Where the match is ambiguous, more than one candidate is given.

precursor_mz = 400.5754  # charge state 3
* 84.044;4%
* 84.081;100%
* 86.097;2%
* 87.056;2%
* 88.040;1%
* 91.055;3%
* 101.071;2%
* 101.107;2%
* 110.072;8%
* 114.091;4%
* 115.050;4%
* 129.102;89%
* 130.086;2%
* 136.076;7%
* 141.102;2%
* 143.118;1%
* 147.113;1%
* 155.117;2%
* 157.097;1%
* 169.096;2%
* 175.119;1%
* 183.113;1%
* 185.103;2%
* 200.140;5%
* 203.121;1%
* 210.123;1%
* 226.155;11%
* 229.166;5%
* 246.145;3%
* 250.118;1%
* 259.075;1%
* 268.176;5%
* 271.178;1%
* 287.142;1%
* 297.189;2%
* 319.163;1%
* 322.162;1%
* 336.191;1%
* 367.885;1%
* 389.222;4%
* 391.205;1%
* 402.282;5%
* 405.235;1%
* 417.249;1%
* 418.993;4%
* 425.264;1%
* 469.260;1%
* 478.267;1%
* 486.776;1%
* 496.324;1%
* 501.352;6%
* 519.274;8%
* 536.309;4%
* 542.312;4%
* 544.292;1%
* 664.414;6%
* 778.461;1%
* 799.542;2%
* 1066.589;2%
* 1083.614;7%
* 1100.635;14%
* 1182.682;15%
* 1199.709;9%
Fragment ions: 402.282 (y3), 501.352 (y4), 664.414 (y5), 778.461 (y6), 536.309 (b4), 268.176 (b2-NH3), 405.235 (b3-NH3), 203.121 (b3-NH3 2+), 519.274 (b4-NH3), 391.205 (b6-NH3 2+), 469.260 (b7-NH3 2+), 101.107 (a1), 1199.709 (parent), 84.081 (Imm-K-NH3), 87.056 (Imm-N), 110.072 (Imm-H), 136.076 (Imm-Y)
Top hit: KRHNYVRKV, 0.90
Elemental formula: C53H90N20O12
Calculated monoisotopic mass: 1198.7047 Da
Mass error: -0.3 ppm
Share of listed intensity explained: 43%
Bonds covered: 4 of 8
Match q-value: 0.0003
Protein match: Eukaryotic peptide chain release factor subunit 1 (ETF1, P62495)
Protein positions: 197-205
Taxon: Homo sapiens
Order taken from the database: K1-H3, R7-V9

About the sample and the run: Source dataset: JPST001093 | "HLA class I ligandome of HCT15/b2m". Material from Homo sapiens was analysed. No digest: the peptides were measured without adding a protease. Mass spectrometer used: Q Exactive.